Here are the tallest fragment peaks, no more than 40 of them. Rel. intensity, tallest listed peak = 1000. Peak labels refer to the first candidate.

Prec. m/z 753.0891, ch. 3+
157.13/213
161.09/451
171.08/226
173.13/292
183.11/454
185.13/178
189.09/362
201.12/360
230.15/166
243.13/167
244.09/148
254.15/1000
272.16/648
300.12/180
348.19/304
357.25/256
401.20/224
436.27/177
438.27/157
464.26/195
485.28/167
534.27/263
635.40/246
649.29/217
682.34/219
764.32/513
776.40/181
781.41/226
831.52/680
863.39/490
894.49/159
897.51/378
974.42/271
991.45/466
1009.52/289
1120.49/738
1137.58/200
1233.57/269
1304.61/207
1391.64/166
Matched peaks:
  272.16 b6-18^2+
  436.27 a5
  464.26 b5
  635.40 y5
  831.52 y7
  897.51 y15^2+
First choice: AALAHPFFQDVTKPVPHLRL
Certainty: 0.60

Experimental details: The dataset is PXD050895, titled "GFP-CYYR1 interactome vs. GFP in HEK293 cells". The material is from Homo sapiens. GFP-Trap pull-down from transfected HEK293 lysates, on-bead trypsin/LysC digestion, C18 StageTip desalting; nanoLC (50 cm C18, 91 min gradient) on Q Exactive HF-X, data-dependent top-20 HCD, label-free quantification. The sample was digested using trypsin. Instrument used: Q Exactive HF-X. Fragmentation used: HCD.